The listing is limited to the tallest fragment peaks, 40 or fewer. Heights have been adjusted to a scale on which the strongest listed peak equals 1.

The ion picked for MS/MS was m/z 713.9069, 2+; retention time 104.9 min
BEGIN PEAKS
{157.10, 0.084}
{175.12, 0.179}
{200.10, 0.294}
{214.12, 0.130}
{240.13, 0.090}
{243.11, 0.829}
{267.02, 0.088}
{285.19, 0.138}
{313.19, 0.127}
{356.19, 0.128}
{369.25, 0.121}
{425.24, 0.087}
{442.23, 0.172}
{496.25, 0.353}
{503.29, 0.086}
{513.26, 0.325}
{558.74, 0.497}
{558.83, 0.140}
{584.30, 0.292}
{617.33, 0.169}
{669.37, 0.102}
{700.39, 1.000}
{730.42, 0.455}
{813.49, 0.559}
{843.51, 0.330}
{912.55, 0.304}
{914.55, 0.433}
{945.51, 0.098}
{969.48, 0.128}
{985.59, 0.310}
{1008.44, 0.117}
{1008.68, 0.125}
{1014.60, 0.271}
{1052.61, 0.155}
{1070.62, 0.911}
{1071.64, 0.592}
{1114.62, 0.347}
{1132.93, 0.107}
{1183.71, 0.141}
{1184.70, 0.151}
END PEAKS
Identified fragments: 175.12 -> y1 +R, 503.29 -> y4 +TNL, 617.33 -> y5 +N, 730.42 -> y6 +I, 843.51 -> y7 +L, 914.55 -> y8 +A, 985.59 -> y9 +A, 1114.62 -> y10 +E, 157.10 -> b1 +[+43.0058]-L, 214.12 -> b2 +G, 313.19 -> b3 +V, 442.23 -> b4 +E, 513.26 -> b5 +A, 584.30 -> b6 +A, 285.19 -> a3, 369.25 -> internal AALI
Matches: {"[+43.0058]-LGVEAALINTNLR": "very strong, 99%"}
Modified residues: carbamylation on the N-terminus; Formula: C61H107N19O20; Monoisotopic mass: 1425.7940 Da; Explained intensity: 34%; From protein: Long-chain fatty acid transport protein 4 (SLC27A4, Q6P1M0); Location: 149-161; Neutral mass: 1425.799 Da; Order not fixed by the main ion series: T10-L12

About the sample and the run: The sample was obtained from Homo sapiens. Experimental condition: strain: NB4; material: cells; medium: RPMI-1640; method: label-free nanoLC-MS/MS, Q Exactive, Top10 HCD. The enzyme used for digestion was trypsin. Precursors were fragmented using HCD.